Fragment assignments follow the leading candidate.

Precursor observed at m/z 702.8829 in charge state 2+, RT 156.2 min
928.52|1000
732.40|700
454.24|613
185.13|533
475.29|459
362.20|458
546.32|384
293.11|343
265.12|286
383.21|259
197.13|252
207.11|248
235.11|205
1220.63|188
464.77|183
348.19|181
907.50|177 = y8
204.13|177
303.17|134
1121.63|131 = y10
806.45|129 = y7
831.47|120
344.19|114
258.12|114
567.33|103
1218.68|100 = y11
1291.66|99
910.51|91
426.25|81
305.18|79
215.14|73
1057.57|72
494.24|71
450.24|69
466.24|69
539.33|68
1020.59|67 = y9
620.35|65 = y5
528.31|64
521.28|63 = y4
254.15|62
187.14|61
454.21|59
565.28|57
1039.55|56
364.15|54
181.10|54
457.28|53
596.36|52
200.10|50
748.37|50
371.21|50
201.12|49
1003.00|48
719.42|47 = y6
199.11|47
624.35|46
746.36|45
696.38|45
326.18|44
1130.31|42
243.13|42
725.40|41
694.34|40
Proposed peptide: WPTLTSVVFQAR
Confidence: 90%
Alternative assignments: n/a
Mods: none
Calculated monoisotopic mass: 1403.7561 Da
Explained intensity: 8%
Cleavages seen: 8 of 11
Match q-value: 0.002
Species: Chlorobaculum tepidum

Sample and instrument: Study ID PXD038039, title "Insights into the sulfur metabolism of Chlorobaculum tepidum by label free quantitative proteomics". Material from Chlorobaculum tepidum TLS was analysed. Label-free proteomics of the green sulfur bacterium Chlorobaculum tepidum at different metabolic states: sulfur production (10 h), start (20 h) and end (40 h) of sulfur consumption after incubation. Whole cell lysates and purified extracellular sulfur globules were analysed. Recorded for this sample: material: whole cell lysate; time: 40 hours post incubation. The sample was digested using trypsin. The data were collected using HCD fragmentation.